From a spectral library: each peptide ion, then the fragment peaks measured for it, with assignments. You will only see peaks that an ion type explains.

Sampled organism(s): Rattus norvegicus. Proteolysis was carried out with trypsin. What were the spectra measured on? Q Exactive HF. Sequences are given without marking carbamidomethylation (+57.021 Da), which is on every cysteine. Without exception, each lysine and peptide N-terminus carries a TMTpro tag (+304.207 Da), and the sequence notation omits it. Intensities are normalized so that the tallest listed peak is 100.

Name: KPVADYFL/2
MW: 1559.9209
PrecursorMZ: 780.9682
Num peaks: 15
120.081 13 imm F
136.076 8 imm Y
305.214 8 whole tag
383.192 7 PVAD internal
737.516 36 b1
824.419 9 y7
905.643 9 a3
933.637 15 b3
1004.675 13 b4
1119.701 100 b5
1254.770 16 a6
1282.765 38 b6
1401.839 12 a7
1429.834 15 b7
1560.927 40 p
Confidence in the match: high, 99%

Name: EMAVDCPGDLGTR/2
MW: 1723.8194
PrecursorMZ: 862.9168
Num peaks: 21
175.119 8 y1
270.108 3 PGD internal
305.214 6 whole tag
406.262 3 a1
434.257 11 b1
446.272 38 y4
565.297 5 b2
636.334 9 b3
698.347 2 y7-NH3
715.373 7 y7
735.403 6 b4
850.429 19 b5
875.403 50 y8
982.465 3 a6
990.431 6 y9
1010.461 7 b6
1089.499 4 y10
1160.536 6 y11
1279.562 8 b9
1291.576 11 y12
1724.823 100 p
Confidence in the match: high, 99%

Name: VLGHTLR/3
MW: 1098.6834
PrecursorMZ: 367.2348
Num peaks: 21
110.071 100 imm H
158.092 5 y1-NH3
167.093 5 GH-CO internal
175.119 31 y1
187.144 9 TL-CO internal
195.088 10 GH internal
215.139 3 TL internal
254.653 6 y4-H2O++
263.658 8 y4++
271.174 4 y2-NH3
288.203 14 y2
296.136 5 GHT internal
305.214 27 whole tag
376.288 35 a1
389.251 53 y3
404.283 88 b1
517.367 18 b2
526.309 7 y4
574.388 40 b3
583.331 14 y5
696.415 8 y6
Confidence in the match: high, 99%

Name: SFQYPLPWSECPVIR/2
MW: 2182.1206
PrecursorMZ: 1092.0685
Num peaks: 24
175.119 14 y1
305.215 11 whole tag
392.247 17 b1
484.324 8 y4
511.320 5 a2
539.315 14 b2
639.379 10 a3
644.355 19 y5
667.374 50 b3
802.442 20 a4
830.437 49 b4
860.429 8 y7
927.490 7 b5
1012.579 8 a6
1040.575 29 b6
1046.505 5 y8
1126.535 5 y9-NH3
1143.562 57 y9
1256.646 7 y10
1353.700 100 y11
1516.763 29 y12
1627.794 5 y13-NH3
1644.822 10 y13
1791.889 13 y14
Confidence in the match: high, 99%

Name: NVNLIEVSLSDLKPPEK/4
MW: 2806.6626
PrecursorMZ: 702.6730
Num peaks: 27
243.134 4 IE internal
305.214 13 whole tag
419.257 6 b1
451.320 10 y1
518.326 6 b2
546.393 4 LK internal
580.363 5 y2
632.369 44 b3
661.420 7 DLK internal
677.415 23 y3
717.458 5 a4
745.453 78 b4
748.452 18 SDLK internal
774.468 100 y4
858.536 38 b5
987.579 30 b6
1086.649 7 b7
1155.669 10 b8-H2O
1173.680 5 b8
1206.771 12 y5
1319.854 7 y6
1434.883 7 y7
1521.913 17 y8
1634.998 6 y9
1722.040 11 y10
1950.142 4 y12
2034.209 7 b13
Confidence in the match: high, 99%

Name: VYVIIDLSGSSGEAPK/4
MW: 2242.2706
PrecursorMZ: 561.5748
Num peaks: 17
136.076 4 imm Y
145.061 3 SG internal
187.071 3 GE internal
201.123 5 LS internal
229.118 5 ID internal
305.214 8 whole tag
342.202 6 IID internal
404.283 11 b1
451.320 30 y1
548.373 100 y2
567.346 30 b2
638.420 5 a3
666.415 73 b3
779.499 52 b4
805.474 3 y5
892.582 10 b5
1007.610 27 b6
Confidence in the match: high, 99%